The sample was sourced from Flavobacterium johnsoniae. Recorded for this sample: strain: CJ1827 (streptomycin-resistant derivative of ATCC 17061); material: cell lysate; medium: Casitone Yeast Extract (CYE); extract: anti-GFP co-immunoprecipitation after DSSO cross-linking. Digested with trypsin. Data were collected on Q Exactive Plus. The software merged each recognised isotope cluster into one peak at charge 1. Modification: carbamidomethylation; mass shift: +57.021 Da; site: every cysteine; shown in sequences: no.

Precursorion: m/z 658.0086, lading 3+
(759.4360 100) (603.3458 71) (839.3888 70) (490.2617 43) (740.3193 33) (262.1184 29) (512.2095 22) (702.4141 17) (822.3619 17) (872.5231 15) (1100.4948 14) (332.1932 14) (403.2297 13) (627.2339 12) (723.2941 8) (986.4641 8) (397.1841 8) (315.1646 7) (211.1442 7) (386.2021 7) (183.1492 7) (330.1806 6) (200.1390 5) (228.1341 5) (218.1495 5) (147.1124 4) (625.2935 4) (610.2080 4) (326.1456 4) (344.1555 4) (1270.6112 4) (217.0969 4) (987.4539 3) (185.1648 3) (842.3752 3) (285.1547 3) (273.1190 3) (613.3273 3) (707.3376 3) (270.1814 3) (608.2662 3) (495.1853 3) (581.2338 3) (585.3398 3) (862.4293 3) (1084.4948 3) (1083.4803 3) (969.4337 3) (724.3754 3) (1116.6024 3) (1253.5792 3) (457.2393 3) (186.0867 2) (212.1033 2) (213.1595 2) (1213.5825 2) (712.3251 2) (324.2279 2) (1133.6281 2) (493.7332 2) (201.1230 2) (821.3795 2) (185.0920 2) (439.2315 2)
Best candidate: DPNNADLVFNLGVLSANAK (99%)
Modifications: none | Precursor mass error: -1.1 ppm | Intensity explained: 91% | Bond coverage: 14 of 18 | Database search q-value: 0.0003 | Protein match: Tetratricopeptide TPR_2 repeat protein (Fjoh_2585, A5FGQ1) | Residues whose order the peaks leave open: D1-A5
Marked peaks: 147.1124 y1; 185.0920 a2; 185.1648 int. LV-CO; 186.0867 int. NA; 200.1390 y2-H2O; 201.1230 y2-NH3; 212.1033 int. PN; 213.1595 int. LV; 218.1495 y2; 228.1341 int. NL; 262.1184 int. FN; 270.1814 int. LGV; 273.1190 int. SAN; 285.1547 int. NLG; 315.1646 y3-NH3; 326.1456 int. PNN; 332.1932 y3; 344.1555 int. SANA; 386.2021 y4-NH3; 397.1841 int. PNNA; 403.2297 y4; 490.2617 y5; 495.1853 b5-NH3; 512.2095 b5; 585.3398 y6-H2O; 603.3458 y6; 610.2080 b6-NH3; 625.2935 int. PNNADL; 627.2339 b6; 702.4141 y7; 712.3251 a7; 723.2941 b7-NH3; 740.3193 b7; 759.4360 y8; 821.3795 b8-H2O; 822.3619 b8-NH3; 839.3888 b8; 872.5231 y9; 969.4337 b9-NH3; 986.4641 b9; 1083.4803 b10-NH3; 1100.4948 b10; 1116.6024 y11-NH3; 1133.6281 y11; 1213.5825 b11; 1253.5792 b12-NH3; 1270.6112 b12